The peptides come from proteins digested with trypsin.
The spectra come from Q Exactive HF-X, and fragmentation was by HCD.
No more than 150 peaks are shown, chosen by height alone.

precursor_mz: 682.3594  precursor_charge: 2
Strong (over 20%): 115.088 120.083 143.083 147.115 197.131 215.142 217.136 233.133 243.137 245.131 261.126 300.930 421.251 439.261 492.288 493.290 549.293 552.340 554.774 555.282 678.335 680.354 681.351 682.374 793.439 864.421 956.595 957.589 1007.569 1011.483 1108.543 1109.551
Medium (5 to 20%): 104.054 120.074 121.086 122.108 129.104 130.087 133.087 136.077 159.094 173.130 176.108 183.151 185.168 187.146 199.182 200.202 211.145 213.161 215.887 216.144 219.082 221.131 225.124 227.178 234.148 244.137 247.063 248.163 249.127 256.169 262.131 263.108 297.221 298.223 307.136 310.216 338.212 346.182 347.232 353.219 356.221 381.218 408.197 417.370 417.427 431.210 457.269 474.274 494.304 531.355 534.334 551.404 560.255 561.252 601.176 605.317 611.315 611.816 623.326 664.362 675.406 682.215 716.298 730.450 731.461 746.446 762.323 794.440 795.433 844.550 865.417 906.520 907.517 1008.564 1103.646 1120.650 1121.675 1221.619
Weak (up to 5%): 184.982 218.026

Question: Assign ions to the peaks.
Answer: y1 = 147.115; y2 = 234.148; y3 = 347.232; y5 = 549.293; y6 = 678.335; y7 = 864.421; y8 = 1011.483; y9 = 1108.543; y9^2 = 554.774; y10 = 1221.619; y10^2 = 611.315; b1 = 143.083; b2 = 256.169; b3 = 353.219; y1-H2O = 129.104; y1-NH3 = 130.087; a1 = 115.088; internal PFW = 431.210; internal PFWE = 560.255; imm(F) = 120.083; imm(W) = 159.094; imm(F) M+1 = 121.086; y10^2 M+1 = 611.816; y7 M+1 = 865.417; y9 M+1 = 1109.551

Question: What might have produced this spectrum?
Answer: {"[Carbamyl]-VLPFWESDISK": "90%"}

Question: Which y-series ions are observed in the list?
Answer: y1, y2, y3, y5, y6, y7, y8, y9 and y10.

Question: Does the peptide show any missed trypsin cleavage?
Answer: Missed cleavages: none.

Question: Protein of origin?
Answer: 2,3-bisphosphoglycerate-dependent phosphoglycerate mutase (gpmA, A0AB35G0W1, Leuconostoc gelidum), residues 166 to 176 (shared; other genes: 1).